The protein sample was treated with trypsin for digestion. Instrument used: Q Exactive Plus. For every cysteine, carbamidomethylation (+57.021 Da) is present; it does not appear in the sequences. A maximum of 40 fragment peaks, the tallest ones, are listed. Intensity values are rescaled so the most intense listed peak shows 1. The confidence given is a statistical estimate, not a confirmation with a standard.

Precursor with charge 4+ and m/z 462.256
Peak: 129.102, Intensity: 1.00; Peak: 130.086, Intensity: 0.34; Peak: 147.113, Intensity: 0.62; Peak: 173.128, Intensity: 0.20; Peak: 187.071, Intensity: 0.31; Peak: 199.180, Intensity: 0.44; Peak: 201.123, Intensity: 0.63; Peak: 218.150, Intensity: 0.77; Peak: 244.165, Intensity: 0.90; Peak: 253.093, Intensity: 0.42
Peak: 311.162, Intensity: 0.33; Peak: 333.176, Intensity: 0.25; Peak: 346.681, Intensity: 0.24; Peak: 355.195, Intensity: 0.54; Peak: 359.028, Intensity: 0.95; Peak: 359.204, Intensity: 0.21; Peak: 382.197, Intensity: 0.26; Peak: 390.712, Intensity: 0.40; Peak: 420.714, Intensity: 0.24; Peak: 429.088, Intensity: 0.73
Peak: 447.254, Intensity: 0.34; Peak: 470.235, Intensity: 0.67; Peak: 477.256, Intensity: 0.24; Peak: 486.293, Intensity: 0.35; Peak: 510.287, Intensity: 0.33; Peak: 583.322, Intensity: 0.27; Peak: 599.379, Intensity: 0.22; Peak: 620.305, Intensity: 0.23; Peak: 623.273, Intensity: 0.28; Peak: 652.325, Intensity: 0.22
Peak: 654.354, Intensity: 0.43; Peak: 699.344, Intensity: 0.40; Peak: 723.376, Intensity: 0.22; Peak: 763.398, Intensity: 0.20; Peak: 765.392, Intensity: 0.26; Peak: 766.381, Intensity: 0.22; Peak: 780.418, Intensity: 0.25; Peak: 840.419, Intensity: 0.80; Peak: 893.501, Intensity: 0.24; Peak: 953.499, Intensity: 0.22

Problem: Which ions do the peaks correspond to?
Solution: 129.102 is y1-H2O, 130.086 is y1-NH3, 147.113 is y1, 187.071 is int(GE), 201.123 is y2-NH3, 218.150 is y2, 253.093 is int(HD), 311.162 is b5-NH3++, 333.176 is y3, 346.681 is b6-NH3++, 355.195 is b6++, 382.197 is b7-NH3++, 390.712 is b7++, 420.714 is y8++, 447.254 is b8++, 470.235 is y4, 477.256 is y9++, 510.287 is b4, 583.322 is y5, 654.354 is y6, 763.398 is b7-NH3, 765.392 is y7-H2O, 780.418 is b7, 840.419 is y8, 893.501 is b8, 953.499 is y9

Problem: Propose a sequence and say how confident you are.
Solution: KLMHQAALLGEALHDAK
Confidence: almost certain, 99%

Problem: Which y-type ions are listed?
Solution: y1, y2, y3, y4, y5, y6, y8 and y9.